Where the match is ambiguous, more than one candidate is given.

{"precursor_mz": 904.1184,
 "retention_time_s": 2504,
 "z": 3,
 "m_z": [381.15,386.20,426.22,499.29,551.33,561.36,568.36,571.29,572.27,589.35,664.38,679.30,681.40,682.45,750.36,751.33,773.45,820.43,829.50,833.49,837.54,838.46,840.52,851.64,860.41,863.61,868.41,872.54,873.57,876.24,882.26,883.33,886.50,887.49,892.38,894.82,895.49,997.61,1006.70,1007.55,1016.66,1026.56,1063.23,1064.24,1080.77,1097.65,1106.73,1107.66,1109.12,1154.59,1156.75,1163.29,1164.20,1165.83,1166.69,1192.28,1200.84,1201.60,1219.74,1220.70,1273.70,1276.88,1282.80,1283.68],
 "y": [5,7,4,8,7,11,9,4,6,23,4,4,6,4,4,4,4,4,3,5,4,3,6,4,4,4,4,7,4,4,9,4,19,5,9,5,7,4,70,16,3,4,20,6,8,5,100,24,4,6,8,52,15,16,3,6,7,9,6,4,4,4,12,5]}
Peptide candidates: {"SANLISIPIYHATESSEM[+15.9949]AQGLAYK": 0.99}
Elemental formula: C119H188N30O40S; Precursor mass error: +0.5 ppm; Explained intensity: 55%
Explained peaks:
mz,ion
381.15,y3
386.20,b4
499.29,b5
551.33,y5
568.36,b6-H2O
679.30,y6
681.40,b7-H2O
750.36,y7
892.38,y16-H2O^2 or b9-NH3
1006.70,y18^2
1016.66,b19^2
1026.56,y9
1063.23,y19^2
1080.77,b20^2
1106.73,y20^2
1109.12,b21^2
1163.29,y21^2
1165.83,b22^2
1219.74,y22^2
1276.88,y23^2
1282.80,b24^2

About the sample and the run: Recorded for this sample: run type: standard; material: synthetic tryptic peptide pool. Fragmentation by CID; spectra measured on Orbitrap Fusion ETD. Fragments were measured at unit resolution, so match them within 0.5 m/z. Sample: chemically synthesised peptides.